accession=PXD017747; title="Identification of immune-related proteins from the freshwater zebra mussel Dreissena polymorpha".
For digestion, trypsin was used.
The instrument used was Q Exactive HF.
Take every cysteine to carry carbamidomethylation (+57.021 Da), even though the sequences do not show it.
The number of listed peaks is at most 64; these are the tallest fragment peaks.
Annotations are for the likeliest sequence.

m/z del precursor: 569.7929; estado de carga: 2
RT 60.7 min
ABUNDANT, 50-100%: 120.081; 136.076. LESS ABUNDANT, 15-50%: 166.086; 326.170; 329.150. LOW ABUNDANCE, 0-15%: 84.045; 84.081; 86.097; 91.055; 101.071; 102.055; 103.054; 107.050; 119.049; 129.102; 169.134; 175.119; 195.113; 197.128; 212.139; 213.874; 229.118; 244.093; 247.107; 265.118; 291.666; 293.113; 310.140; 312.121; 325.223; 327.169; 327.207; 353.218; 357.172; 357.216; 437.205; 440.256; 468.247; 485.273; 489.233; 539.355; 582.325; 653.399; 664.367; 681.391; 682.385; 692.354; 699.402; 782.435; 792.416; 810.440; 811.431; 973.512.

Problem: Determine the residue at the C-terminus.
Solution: Phenylalanine [F].

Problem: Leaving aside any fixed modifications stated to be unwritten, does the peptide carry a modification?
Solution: No.

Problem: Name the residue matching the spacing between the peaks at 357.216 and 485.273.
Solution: For a gap of 128.057, the match is glutamine (Q), with residue mass 128.059.

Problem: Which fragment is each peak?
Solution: 136.08 (Y immonium), 120.08 (F immonium), 166.09 (y1), 326.17 (int PVE), 329.15 (y2), 84.08 (K-17 immonium), 810.44 (b7), 485.27 (b4), 169.13 (int PV-28), 265.12 (int EY-28), 197.13 (int PV), 468.25 (b4-17), 681.39 (b6), 244.09 (int DQ), 86.10 (L/I immonium), 102.06 (E immonium), 489.23 (int PVEY), 84.05 (E-18 immonium), 291.67 (b5(2+)), 229.12 (int ID), 293.11 (int EY), 357.22 (b3), 582.33 (b5), 653.40 (a6), 664.37 (b6-17), 101.07 (Q immonium)

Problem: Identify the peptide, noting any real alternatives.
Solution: KIDQPVEYF (confidence 0.99)